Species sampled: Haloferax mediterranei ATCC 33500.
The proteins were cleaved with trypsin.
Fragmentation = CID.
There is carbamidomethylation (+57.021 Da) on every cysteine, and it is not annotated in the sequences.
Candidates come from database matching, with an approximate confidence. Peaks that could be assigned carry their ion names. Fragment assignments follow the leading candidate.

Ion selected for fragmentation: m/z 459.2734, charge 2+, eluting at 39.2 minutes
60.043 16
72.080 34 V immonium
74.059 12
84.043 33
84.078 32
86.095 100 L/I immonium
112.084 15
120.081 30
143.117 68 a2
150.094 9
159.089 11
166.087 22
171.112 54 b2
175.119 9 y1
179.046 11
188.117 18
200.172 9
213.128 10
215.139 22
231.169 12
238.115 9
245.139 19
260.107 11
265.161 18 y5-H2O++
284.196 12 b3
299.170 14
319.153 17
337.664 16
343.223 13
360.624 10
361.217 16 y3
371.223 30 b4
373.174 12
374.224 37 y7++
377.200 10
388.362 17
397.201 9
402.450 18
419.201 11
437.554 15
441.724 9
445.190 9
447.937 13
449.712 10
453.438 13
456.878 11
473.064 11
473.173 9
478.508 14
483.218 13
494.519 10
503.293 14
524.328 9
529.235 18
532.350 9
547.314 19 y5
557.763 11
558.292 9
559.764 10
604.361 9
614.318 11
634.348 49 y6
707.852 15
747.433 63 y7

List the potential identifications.
AVLSSVVSR [confident, 99%]

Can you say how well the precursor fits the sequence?
Calculated m/z 459.2744 implies an error of -2.1 ppm.

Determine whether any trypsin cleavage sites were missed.
Missed cleavages: none.

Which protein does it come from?
Mechanosensitive ion channel (mscS, I3R3T0), residues 51 to 59.